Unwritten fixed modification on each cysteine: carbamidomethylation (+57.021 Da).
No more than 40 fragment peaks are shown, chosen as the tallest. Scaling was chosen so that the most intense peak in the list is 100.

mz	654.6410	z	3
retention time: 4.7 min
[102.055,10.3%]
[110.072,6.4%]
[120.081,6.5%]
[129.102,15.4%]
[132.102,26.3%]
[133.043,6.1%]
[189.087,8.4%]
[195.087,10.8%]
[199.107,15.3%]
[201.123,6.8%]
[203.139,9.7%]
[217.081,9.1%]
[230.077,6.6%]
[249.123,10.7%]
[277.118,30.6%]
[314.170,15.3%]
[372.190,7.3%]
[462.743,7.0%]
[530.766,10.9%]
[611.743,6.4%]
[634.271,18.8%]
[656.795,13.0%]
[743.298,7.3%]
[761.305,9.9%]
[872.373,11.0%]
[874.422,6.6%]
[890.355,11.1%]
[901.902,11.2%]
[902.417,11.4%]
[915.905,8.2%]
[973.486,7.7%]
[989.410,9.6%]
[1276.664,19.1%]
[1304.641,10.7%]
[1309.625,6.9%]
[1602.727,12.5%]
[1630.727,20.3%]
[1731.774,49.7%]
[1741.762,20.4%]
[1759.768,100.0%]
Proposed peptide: EGSRTDDEVVQREEEAI
Match probability: 0.90
Other possibilities: n/a
PTMs: none; Formula: C78H128N24O35; Calculated monoisotopic mass: 1960.8974 Da; Precursor mass error: +1.9 ppm; Explained intensity: 58%; Source protein: Endoplasmin (Hsp90b1, P08113); Residues: 40-56; Species: Mus musculus; Neutral mass: 1960.901 Da
Fragment assignments:
y1 132.102
y2 203.139
y7 874.422
y8 973.486
b7 761.305
b8 890.355
b9 989.410
b14 1630.727
b15 1759.768
b16++ 915.905
y3-H2O 314.170
b7-H2O 743.298
b15-H2O 1741.762
a1 102.055
a14 1602.727
a15 1731.774
internal TD-CO 189.087
internal TD 217.081

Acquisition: Sample species: Mus musculus. Sample conditions: extract: 80% acetonitrile supernatant, HLB solid phase extraction, reduced and alkylated peptides. The peptides were measured without protease digestion. The spectra were recorded on Q Exactive.